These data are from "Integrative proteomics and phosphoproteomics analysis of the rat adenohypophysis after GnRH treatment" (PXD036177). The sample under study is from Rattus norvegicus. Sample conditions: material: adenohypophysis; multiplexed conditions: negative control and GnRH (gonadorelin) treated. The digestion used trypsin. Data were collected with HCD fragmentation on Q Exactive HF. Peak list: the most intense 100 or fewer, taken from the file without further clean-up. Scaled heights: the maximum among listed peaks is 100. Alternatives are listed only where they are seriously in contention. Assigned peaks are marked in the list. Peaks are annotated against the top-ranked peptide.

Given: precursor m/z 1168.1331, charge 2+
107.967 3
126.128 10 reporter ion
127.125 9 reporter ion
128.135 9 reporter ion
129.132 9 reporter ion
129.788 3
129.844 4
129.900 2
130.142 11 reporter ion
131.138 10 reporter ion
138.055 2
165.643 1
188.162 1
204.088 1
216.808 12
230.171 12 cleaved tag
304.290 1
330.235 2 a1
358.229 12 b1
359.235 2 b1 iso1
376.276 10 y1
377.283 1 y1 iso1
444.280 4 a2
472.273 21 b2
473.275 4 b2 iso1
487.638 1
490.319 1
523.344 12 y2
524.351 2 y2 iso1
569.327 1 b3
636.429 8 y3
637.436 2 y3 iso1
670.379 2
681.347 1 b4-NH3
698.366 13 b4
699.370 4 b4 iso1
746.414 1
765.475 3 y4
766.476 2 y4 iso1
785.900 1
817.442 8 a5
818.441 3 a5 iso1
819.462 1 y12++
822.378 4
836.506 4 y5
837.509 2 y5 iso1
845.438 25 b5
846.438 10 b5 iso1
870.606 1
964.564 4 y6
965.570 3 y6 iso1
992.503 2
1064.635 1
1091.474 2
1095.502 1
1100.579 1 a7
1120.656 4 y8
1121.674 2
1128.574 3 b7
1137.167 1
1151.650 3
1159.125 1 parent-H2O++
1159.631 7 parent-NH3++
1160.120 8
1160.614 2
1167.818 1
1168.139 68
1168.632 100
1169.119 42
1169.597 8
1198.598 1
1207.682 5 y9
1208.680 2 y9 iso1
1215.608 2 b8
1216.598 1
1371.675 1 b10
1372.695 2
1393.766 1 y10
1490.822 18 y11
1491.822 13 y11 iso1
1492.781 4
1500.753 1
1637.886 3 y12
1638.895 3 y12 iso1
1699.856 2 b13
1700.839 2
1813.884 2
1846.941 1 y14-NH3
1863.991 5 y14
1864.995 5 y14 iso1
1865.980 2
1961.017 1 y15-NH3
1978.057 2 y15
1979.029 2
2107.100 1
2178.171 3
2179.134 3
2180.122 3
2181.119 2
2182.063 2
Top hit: [TMT6plex]-QNPEFPWSGVQAEIFK[TMT6plex], probability 0.99
Mods: a TMT 6/10/11-plex tag on the N-terminus and a TMT 6/10/11-plex tag on K16 | Calculated monoisotopic mass: 2334.2414 Da | Precursor error: +4.4 ppm | Bonds covered: 14 of 15 | From protein: Tubulin tyrosine ligase like 12 (Ttll12, D4A1Q9) | Protein's organism: Rattus norvegicus | Order not fixed by the main ion series: G9-V10